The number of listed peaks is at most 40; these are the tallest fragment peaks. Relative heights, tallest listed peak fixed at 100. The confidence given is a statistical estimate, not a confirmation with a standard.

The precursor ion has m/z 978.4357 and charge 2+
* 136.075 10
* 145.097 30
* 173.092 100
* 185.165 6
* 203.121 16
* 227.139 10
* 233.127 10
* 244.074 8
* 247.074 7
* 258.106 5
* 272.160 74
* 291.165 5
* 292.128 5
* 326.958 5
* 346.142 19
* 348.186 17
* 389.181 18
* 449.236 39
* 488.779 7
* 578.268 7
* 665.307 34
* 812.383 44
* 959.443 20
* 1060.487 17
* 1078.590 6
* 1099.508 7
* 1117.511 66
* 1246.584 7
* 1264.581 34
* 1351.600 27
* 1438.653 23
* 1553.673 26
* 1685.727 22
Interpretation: TAVMDSSFGTFFSETGSGK 99%
Elemental formula: C85H126N20O31S | Precursor mass error: -2.6 ppm | Explained intensity: 82% | Bonds covered: 14 of 18 | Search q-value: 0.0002 | Neutral mass: 1954.857 Da
Marked peaks:
* 136.075 10 <?>
* 145.097 30 <a(2)>
* 173.092 100 <b(2)>
* 185.165 6 <?>
* 203.121 16 <?>
* 227.139 10 <?>
* 233.127 10 <?>
* 244.074 8 <?>
* 247.074 7 <MD internal>
* 258.106 5 <?>
* 272.160 74 <b(3)>
* 291.165 5 <y(3)>
* 292.128 5 <SFG internal>
* 326.958 5 <?>
* 346.142 19 <VMD internal>
* 348.186 17 <y(4)>
* 389.181 18 <?>
* 449.236 39 <y(5)>
* 488.779 7 <?>
* 578.268 7 <?>
* 665.307 34 <y(7)>
* 812.383 44 <y(8)>
* 959.443 20 <y(9)>
* 1060.487 17 <y(10)>
* 1078.590 6 <?>
* 1099.508 7 <y(11)-H2O>
* 1117.511 66 <y(11)>
* 1246.584 7 <?>
* 1264.581 34 <y(12)>
* 1351.600 27 <y(13)>
* 1438.653 23 <y(14)>
* 1553.673 26 <y(15)>
* 1685.727 22 <?>

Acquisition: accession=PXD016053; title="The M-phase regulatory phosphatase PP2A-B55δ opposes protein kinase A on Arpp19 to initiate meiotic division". The sample is from Xenopus laevis. Digestion of the proteins employed trypsin. Acquisition was done on Q Exactive Plus.